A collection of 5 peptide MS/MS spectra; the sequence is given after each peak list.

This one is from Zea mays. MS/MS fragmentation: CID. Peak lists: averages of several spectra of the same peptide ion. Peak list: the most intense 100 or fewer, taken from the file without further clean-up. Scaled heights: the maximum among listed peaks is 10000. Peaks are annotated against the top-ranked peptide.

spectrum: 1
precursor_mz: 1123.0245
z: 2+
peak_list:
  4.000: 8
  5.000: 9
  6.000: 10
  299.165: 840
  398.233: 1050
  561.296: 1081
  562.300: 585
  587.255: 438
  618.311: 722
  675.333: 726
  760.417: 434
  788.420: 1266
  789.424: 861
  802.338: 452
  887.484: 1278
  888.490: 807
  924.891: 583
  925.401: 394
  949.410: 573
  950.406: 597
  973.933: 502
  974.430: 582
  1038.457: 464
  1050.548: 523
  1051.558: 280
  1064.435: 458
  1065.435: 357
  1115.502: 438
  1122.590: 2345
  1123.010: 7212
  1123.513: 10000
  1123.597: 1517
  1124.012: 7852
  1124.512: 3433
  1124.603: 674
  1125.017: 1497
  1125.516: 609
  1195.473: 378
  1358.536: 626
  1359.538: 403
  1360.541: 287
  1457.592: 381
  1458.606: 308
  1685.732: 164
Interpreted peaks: 587.255: y5; 802.338: y7 +SQ; 949.410: y8 +F; 1064.435: y9 +D; 1195.473: y10 +M; 1358.536: y11 +Y; 1457.592: y12 +V; 973.933: y17(2+); 299.165: b3 +VAQ; 398.233: b4 +V; 561.296: b5 +Y; 618.311: b6 +G; 675.333: b7 +G; 788.420: b8 +L; 887.484: b9 +V; 1050.548: b10 +Y; 760.417: a8; 1123.010: parent(2+); 562.300: b5 M+1; 789.424: b8 M+1; 888.490: b9 M+1; 950.406: y8 M+1; 974.430: y17(2+) M+1; 1051.558: b10 M+1; 1065.435: y9 M+1; 1123.513: parent(2+) M+1; 1124.012: parent(2+) M+2; 1124.512: parent(2+) M+3; 1359.538: y11 M+1; 1360.541: y11 M+2; 1458.606: y12 M+1
Likeliest peptide: VAQVYGGLVYMDFSQGHMDK [confident, 99%]

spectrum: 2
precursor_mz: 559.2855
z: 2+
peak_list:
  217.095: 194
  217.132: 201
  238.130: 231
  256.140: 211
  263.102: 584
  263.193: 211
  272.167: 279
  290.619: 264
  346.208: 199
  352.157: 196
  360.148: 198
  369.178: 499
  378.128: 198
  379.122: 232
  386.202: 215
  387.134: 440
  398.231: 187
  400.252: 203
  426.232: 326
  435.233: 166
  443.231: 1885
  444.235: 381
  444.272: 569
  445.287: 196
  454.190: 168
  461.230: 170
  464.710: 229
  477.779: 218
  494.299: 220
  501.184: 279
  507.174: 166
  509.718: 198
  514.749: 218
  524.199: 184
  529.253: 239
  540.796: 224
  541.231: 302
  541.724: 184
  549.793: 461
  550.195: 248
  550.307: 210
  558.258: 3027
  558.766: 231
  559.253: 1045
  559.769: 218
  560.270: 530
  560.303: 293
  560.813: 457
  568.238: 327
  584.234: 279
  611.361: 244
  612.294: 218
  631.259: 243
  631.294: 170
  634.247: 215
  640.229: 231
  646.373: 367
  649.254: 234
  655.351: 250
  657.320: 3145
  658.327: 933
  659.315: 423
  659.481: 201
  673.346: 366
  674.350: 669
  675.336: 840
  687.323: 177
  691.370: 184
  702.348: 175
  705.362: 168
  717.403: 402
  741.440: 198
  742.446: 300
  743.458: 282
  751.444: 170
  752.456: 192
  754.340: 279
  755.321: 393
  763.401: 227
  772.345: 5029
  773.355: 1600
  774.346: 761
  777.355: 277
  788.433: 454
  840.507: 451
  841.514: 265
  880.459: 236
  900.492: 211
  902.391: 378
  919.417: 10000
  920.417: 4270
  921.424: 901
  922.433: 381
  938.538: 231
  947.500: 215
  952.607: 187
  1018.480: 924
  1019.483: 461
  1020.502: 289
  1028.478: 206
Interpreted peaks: 272.167: y2 +PR; 386.202: y3 +N; 443.231: y4 +G; 657.320: y6 +VD; 772.345: y7 +D; 919.417: y8 +F; 1018.480: y9 +V; 346.208: b3 +VVF; 461.230: b4 +D; 675.336: b6 +VD; 369.178: y3-NH3; 541.231: y5-NH3; 754.340: y7-H2O; 755.321: y7-NH3; 902.391: y8-NH3; 263.102: int(FD); 444.235: y4 M+1; 658.327: y6 M+1; 773.355: y7 M+1; 774.346: y7 M+2; 920.417: y8 M+1; 921.424: y8 M+2; 922.433: y8 M+3; 1019.483: y9 M+1; 1020.502: y9 M+2
Likeliest peptide: VVFDVDGNPR [confident, 99%]

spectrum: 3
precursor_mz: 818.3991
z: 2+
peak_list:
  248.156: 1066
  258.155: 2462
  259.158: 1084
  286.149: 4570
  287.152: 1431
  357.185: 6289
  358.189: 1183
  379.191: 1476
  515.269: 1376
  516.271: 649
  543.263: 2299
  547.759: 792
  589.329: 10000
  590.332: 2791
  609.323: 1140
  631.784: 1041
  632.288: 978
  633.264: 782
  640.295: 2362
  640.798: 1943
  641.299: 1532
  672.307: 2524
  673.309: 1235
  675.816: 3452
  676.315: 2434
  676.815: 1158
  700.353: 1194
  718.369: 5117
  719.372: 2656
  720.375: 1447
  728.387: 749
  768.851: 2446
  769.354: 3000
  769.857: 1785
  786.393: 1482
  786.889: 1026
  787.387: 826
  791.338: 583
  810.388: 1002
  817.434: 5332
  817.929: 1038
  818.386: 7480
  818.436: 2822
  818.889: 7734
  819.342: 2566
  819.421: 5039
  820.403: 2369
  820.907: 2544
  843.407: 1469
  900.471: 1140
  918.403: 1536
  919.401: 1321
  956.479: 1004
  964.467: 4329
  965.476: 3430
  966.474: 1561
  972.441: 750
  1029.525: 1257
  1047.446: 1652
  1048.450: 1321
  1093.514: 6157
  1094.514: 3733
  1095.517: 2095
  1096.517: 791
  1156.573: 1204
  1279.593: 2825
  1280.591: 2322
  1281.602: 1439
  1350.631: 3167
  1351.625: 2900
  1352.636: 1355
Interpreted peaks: 248.156: y2 +TK; 379.191: y3 +M; 589.329: y5 +PL; 718.369: y6 +E; 964.467: y8 +M[Oxidation]V; 1093.514: y9 +E; 1279.593: y10 +W; 640.295: y10(2+); 1350.631: y11 +A; 675.816: y11(2+); 768.851: y12(2+) +W; 286.149: b2 +VW; 357.185: b3 +A; 543.263: b4 +W; 672.307: b5 +E; 918.403: b7 +M[Oxidation]V; 1047.446: b8 +E; 700.353: y6-H2O; 900.471: y8-CH4SO; 1029.525: y9-CH4SO; 631.784: y10-NH3(2+); 258.155: a2; 515.269: a4; 786.393: parent-CH4SO(2+); 818.386: parent(2+); 287.152: b2 M+1; 358.189: b3 M+1; 516.271: a4 M+1; 590.332: y5 M+1; 632.288: y10-NH3(2+) M+1; 640.798: y10(2+) M+1; 641.299: y10(2+) M+2; 673.309: b5 M+1; 676.315: y11(2+) M+1; 676.815: y11(2+) M+2; 719.372: y6 M+1; 720.375: y6 M+2; 769.354: y12(2+) M+1; 769.857: y12(2+) M+2; 786.889: parent-CH4SO(2+) M+1; 787.387: parent-CH4SO(2+) M+2; 818.889: parent(2+) M+1; 919.401: b7 M+1; 965.476: y8 M+1; 966.474: y8 M+2; 1048.450: b8 M+1; 1094.514: y9 M+1; 1095.517: y9 M+2; 1096.517: y9 M+3; 1280.591: y10 M+1; 1281.602: y10 M+2; 1351.625: y11 M+1; 1352.636: y11 M+2
Likeliest peptide: VWAWEM[Oxidation]VEPLMTK [confident, 99%]

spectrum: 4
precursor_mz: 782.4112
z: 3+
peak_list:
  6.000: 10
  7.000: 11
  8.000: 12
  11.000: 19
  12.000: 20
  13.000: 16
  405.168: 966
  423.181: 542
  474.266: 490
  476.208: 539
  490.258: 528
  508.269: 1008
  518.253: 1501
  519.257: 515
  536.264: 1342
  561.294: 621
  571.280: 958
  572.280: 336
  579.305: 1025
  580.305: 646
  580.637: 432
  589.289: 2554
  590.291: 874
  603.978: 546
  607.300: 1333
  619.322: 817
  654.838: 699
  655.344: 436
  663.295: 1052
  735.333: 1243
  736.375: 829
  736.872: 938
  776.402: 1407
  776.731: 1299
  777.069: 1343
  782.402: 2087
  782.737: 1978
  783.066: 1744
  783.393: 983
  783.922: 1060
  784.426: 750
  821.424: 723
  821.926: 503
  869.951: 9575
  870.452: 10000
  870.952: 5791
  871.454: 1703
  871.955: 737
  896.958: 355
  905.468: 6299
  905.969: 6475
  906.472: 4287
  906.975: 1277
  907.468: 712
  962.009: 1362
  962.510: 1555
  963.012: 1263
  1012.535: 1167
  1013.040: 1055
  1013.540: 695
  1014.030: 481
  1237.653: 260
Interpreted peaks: 776.402: y6; 619.322: y10(2+); 654.838: y11(2+) +A; 736.375: y12(2+) +Y; 821.424: y14(2+) +GL; 869.951: y15(2+) +P; 905.468: y16(2+) +A; 962.009: y17(2+) +I; 1012.535: y18(2+) +T; 423.181: b4; 536.264: b5 +I; 607.300: b6 +A; 896.958: y16-NH3(2+); 405.168: b4-H2O; 518.253: b5-H2O; 589.289: b6-H2O; 508.269: a5; 579.305: a6; 782.402: parent(3+); 519.257: b5-H2O M+1; 580.305: a6 M+1; 590.291: b6-H2O M+1; 655.344: y11(2+) M+1; 736.872: y12(2+) M+1; 782.737: parent(3+) M+1; 783.066: parent(3+) M+2; 783.393: parent(3+) M+3; 821.926: y14(2+) M+1; 870.452: y15(2+) M+1; 870.952: y15(2+) M+2; 871.454: y15(2+) M+3; 905.969: y16(2+) M+1; 906.472: y16(2+) M+2; 906.975: y16(2+) M+3; 962.510: y17(2+) M+1; 963.012: y17(2+) M+2; 1013.040: y18(2+) M+1; 1013.540: y18(2+) M+2; 1014.030: y18(2+) M+3
Likeliest peptide: YGTTIAPGLYAPVHQHFFVAR [probable, 90%]

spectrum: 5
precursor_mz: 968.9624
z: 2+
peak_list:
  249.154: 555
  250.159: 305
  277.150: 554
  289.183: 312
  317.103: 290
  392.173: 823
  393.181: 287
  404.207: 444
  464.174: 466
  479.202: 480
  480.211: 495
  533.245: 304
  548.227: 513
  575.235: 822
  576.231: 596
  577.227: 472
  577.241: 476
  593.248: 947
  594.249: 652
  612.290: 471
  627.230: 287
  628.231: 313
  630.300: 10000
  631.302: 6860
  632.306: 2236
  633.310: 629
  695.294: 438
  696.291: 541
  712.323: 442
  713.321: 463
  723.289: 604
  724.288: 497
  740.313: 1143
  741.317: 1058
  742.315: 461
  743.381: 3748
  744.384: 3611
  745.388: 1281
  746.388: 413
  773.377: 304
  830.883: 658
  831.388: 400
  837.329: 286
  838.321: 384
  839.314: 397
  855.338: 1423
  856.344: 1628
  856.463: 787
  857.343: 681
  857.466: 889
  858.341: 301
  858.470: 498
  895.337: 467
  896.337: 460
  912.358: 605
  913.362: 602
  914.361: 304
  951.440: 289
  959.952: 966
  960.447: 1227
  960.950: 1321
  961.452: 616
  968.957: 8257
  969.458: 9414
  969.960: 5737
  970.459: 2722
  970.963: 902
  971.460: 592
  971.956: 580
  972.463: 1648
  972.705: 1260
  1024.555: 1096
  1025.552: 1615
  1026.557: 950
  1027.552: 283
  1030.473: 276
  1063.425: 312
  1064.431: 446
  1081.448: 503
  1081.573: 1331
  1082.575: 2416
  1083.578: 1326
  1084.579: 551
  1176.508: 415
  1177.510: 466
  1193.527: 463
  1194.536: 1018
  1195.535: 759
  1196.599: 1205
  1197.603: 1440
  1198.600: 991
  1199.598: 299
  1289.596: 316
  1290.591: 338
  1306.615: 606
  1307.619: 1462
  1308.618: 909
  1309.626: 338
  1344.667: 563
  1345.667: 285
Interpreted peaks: 289.183: y3 +AAK; 404.207: y4 +D; 533.245: y5 +E; 630.300: y6 +P; 743.381: y7 +L; 856.463: y8 +L; 1024.555: y10 +PA; 1081.573: y11 +G; 1196.599: y12 +D; 773.377: y15(2+) +SN[Deamidated]F; 830.883: y16(2+) +D; 277.150: b2 +YI; 392.173: b3 +D; 479.202: b4 +S; 856.344: b7 +N[Deamidated]FD; 1081.448: b10 +GPA; 1194.536: b11 +L; 1307.619: b12 +L; 612.290: y6-H2O; 576.231: b5-H2O; 577.227: b5-NH3; 723.289: b6-H2O; 838.321: b7-H2O; 839.314: b7-NH3; 895.337: b8-H2O; 1063.425: b10-H2O; 1064.431: b10-NH3; 1176.508: b11-H2O; 1177.510: b11-NH3; 1289.596: b12-H2O; 1290.591: b12-NH3; 249.154: a2; 959.952: parent-H2O(2+); 968.957: parent(2+); 393.181: b3 M+1; 631.302: y6 M+1; 632.306: y6 M+2; 633.310: y6 M+3; 724.288: b6-H2O M+1; 744.384: y7 M+1; 745.388: y7 M+2; 746.388: y7 M+3; 831.388: y16(2+) M+1; 857.343: b7 M+1; 858.341: b7 M+2; 896.337: b8-H2O M+1; 960.447: parent-H2O(2+) M+1; 960.950: parent-H2O(2+) M+2; 961.452: parent-H2O(2+) M+3; 969.458: parent(2+) M+1; 969.960: parent(2+) M+2; 970.459: parent(2+) M+3; 1195.535: b11 M+1; 1197.603: y12 M+1; 1198.600: y12 M+2; 1199.598: y12 M+3; 1308.618: b12 M+1; 1309.626: b12 M+2
Likeliest peptide: YIDSN[Deamidated]FDGPALLPEDAAK [confident, 99%]